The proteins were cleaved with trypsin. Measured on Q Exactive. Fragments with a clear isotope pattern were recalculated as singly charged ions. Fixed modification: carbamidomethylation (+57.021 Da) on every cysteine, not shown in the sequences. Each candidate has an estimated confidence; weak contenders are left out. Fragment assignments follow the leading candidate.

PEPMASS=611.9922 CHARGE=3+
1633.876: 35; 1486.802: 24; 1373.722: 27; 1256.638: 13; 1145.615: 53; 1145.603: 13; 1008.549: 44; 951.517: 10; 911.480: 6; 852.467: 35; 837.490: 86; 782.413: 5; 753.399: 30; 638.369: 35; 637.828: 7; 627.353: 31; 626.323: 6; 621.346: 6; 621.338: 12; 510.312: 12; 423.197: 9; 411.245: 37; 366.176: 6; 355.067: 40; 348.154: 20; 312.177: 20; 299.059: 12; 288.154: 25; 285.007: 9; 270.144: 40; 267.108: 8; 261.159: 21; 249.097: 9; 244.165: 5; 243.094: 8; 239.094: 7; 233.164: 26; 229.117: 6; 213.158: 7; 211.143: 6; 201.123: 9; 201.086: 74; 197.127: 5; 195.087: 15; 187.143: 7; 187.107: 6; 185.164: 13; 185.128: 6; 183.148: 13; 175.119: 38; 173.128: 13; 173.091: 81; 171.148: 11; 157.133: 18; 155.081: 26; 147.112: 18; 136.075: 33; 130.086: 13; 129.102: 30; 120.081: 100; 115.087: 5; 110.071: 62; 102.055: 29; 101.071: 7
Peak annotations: y1 +R (175.119), y2 +H (312.177), y3 +V (411.245), y4 +V (510.312), y5 +Q (638.369), y6 +D (753.399), y7 +V (852.467), y9 +GV (1008.549), y10 +H (1145.615), y11^2 +E (637.828), y12 +V (1373.722), y13 +L (1486.802), y14 +F (1633.876), b2 +AE (201.086), b3 +F (348.154), y5-NH3 (621.346), y11-H2O (1256.638), a2 (173.091), LV-CO internal (185.164), HG internal (195.087), VE-CO internal (201.123), LV internal (213.158), VE internal (229.117), FL-CO internal (233.164), EH-H2O internal (249.097), FL internal (261.159), EH internal (267.108), VEH internal (366.176), VEHG internal (423.197), imm. Q (101.071), imm. E (102.055), imm. H (110.071), imm. F (120.081)
Best hit: AEFLVEHGVVDQVVHR
Confidence in the match: 99%
Alternatives: none
PTMs: none
Elemental formula: C82H128N24O24
Calculated monoisotopic mass: 1832.9533 Da
Mass error: +0.8 ppm
Cleavages seen: 13 of 15
Measured neutral mass: 1832.955 Da
Order taken from the database: A1-E2, G8-V9